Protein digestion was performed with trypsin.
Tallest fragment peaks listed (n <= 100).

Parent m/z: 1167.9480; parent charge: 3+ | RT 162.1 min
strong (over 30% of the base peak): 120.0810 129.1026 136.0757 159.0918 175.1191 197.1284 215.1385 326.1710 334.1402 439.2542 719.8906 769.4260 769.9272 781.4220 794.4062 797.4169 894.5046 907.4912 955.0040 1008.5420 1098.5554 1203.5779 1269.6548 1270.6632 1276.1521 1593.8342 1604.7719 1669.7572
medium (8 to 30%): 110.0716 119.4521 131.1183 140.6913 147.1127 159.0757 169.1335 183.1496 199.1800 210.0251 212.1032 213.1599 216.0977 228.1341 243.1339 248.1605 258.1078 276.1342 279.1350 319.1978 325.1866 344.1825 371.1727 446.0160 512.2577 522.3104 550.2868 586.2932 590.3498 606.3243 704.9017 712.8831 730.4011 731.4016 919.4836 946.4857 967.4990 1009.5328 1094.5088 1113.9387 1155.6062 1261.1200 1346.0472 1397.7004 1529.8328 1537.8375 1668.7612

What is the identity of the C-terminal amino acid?
K, that is, lysine.

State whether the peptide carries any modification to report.
Yes, the peptide has oxidation on M10 and oxidation on M26.

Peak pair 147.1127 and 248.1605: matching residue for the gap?
Between the peaks lies a gap of 101.0478, matching threonine (T), for which the residue mass is 101.0477.

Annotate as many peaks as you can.
120.0810 [immonium F], 129.1026 [y1-H2O], 147.1127 [y1], 159.0757 [int SA], 159.0918 [immonium W], 169.1335 [int PV-CO], 183.1496 [a2], 197.1284 [int PV], 215.1385 [int TI], 228.1341 [int LN], 243.1339 [int EL], 248.1605 [y2], 319.1978 [y3], 325.1866 [int PVQ], 590.3498 [y6], 606.3243 [b11 2+], 719.8906 [b13 2+], 769.4260 [b14 2+], 769.9272 [b14 2+ isotope], 781.4220 [b7], 794.4062 [y8], 797.4169 [y15 2+], 894.5046 [b8], 907.4912 [y9], 919.4836 [b16 2+], 946.4857 [b17-NH3 2+], 955.0040 [b17 2+], 1008.5420 [y10], 1098.5554 [b10], 1155.6062 [y11], 1269.6548 [y12], 1276.1521 [y23 2+], 1397.7004 [y13], 1529.8328 [y15-CH4SO], 1537.8375 [b14], 1593.8342 [y15]

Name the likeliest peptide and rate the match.
LPGRDELLGM[Oxidation]LLNVWNAPVQNFTIGM[Oxidation]SALATK
Conf.: 0.99